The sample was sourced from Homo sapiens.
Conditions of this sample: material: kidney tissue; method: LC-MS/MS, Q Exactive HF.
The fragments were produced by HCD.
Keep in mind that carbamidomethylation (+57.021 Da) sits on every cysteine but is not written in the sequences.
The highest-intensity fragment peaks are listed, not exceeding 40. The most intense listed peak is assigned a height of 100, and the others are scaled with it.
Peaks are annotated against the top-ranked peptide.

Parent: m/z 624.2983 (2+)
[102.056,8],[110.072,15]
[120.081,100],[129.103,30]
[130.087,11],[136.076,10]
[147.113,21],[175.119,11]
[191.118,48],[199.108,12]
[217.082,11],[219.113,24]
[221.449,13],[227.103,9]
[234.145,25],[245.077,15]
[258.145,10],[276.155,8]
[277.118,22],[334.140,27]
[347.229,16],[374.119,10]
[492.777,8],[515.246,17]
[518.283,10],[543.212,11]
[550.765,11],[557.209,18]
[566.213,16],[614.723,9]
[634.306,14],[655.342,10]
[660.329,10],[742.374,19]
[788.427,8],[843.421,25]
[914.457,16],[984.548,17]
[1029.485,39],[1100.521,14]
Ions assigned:
147.113: y1
276.155: y2
518.283: y4
655.342: y5
742.374: y6
843.421: y7
914.457: y8
1029.485: y9
515.246: y9^2+
1100.521: y10
550.765: y10^2+
219.113: b2
334.140: b3
129.103: y1-H2O
130.087: y1-NH3
258.145: y2-H2O
191.118: a2
102.056: E immonium
110.072: H immonium
120.081: F immonium
Rank 1: FADATSHLEEK (prob. 99%)
Mods: none; Mass error: -0.7 ppm; Explained intensity: 64%; Precursor neutral mass: 1246.582 Da; Order taken from the database: L8-E9